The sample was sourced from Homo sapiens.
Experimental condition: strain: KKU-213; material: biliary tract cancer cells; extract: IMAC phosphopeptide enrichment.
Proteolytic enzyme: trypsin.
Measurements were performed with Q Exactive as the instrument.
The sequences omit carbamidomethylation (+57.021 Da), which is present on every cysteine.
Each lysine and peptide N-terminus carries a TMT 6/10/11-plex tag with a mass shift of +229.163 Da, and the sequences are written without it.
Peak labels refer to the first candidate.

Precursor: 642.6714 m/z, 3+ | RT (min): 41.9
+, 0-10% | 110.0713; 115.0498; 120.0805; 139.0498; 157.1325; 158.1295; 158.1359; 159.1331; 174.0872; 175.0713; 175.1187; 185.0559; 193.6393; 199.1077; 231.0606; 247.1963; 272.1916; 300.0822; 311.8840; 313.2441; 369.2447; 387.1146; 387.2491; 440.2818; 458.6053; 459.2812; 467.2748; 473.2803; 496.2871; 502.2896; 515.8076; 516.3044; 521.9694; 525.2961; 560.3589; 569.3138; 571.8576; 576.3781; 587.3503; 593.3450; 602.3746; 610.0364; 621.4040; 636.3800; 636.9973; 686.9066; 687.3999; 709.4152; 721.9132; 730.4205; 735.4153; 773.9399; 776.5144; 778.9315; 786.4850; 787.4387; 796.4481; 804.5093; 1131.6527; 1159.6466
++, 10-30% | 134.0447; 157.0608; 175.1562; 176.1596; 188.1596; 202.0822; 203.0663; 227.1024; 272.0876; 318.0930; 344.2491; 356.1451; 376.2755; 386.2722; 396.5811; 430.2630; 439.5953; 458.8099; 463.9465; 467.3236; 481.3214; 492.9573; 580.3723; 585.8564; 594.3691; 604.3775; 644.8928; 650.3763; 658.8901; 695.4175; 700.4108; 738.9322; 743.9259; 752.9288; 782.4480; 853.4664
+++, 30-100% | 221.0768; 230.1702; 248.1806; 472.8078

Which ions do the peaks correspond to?
120.0805 Imm-F | 134.0447 y1 | 193.6393 b1 2+ | 203.0663 y2-H2O | 221.0768 y2 | 230.1702 cleaved tag | 318.0930 y3-NH3 | 356.1451 internal PEE | 386.2722 b1 | 440.2818 b2-NH3 | 472.8078 b4-NH3 2+ | 481.3214 b4 2+ | 576.3781 a3 | 585.8564 b6-NH3 2+ | 587.3503 b3-NH3 | 594.3691 b6 2+ | 604.3775 b3 | 636.9973 parent-NH3 3+ | 650.3763 b7-NH3 2+ | 658.8901 b7 2+ | 700.4108 b8-H2O 2+ | 709.4152 b8 2+ | 743.9259 b9-H2O 2+ | 752.9288 b9 2+ | 787.4387 b10-H2O 2+ | 796.4481 b10 2+ | 853.4664 b11 2+

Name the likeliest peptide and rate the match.
RAFKPEETSSNSD
Match confidence: very high, 99%

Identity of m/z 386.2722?
Ion b1 is the peak at m/z 386.2722: the first residue (R), charge 1+.